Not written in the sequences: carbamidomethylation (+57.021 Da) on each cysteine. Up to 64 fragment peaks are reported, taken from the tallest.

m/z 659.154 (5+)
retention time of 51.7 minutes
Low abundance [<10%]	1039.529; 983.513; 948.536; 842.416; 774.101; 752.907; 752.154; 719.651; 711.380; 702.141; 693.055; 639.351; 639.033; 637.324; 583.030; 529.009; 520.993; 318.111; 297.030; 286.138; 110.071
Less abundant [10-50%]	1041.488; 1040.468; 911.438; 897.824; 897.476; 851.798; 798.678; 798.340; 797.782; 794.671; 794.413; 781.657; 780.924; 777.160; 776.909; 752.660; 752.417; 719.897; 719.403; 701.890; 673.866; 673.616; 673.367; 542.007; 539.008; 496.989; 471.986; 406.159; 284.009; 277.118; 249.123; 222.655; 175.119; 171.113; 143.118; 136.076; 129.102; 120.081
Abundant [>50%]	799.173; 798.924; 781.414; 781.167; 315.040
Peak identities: {"Imm-H": 110.07, "Imm-Y": 136.08, "a2": 143.12, "b2": 171.11, "y1": 175.12, "y3²⁺": 222.66, "b3": 286.14, "y16³⁺": 693.06, "y20³⁺": 851.80, "y21³⁺": 897.48, "y15-H2O²⁺": 948.54}
Suggested sequence: VADMALHYANKYNIMLVRLNSKWDLRR via the M+1 peak, 85%
Chemical formula: C147H236N44O38S2
Monoisotopic mass: 3289.7329 Da
Explained intensity: 11%
Source protein: T-complex protein 1 subunit theta (CCT8, P50990)
Organism: Homo sapiens
Observed mass: 3290.734 Da (M+1 peak)
Residues the ladder does not order: V1-A2, M4-L6, Y8-K11, Y12-D24, L25-R26

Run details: The sample material stems from Homo sapiens. Protein cleavage by trypsin. Acquired with HCD fragmentation.